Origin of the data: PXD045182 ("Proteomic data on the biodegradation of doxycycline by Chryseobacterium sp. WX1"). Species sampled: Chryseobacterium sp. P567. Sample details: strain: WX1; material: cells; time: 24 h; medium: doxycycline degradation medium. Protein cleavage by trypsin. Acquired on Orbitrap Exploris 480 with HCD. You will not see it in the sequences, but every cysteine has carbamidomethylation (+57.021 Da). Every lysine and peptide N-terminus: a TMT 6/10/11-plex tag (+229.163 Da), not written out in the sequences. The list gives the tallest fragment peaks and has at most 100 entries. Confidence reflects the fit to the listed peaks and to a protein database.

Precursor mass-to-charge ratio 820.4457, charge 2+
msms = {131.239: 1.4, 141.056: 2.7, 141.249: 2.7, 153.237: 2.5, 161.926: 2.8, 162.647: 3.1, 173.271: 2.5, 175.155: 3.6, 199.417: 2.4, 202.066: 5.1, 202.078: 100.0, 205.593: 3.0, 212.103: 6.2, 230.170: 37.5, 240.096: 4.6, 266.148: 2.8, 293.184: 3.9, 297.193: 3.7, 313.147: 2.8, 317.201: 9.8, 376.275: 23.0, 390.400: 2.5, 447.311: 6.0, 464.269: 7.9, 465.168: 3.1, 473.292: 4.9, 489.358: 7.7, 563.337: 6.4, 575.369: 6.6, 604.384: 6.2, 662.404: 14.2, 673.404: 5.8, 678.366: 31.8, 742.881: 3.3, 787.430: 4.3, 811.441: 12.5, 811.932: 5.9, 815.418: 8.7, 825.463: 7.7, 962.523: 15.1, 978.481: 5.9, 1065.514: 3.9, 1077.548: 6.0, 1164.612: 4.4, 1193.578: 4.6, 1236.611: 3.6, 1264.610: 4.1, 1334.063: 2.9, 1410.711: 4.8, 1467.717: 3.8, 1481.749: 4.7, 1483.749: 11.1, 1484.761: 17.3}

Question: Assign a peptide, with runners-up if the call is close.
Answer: SFVDHYSQAK
Est. probability: 99%

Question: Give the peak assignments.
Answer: 230.170: intact tag | 317.201: b_1 | 376.275: y_1 | 447.311: y_2 | 464.269: b_2 | 563.337: b_3 | 575.369: y_3 | 662.404: y_4 | 678.366: b_4 | 787.430: a_5 | 811.441: precursor-H2O++ | 811.932: precursor-NH3++ | 815.418: b_5 | 825.463: y_5 | 962.523: y_6 | 978.481: b_6 | 1065.514: b_7 | 1077.548: y_7 | 1193.578: b_8 | 1236.611: a_9 | 1264.610: b_9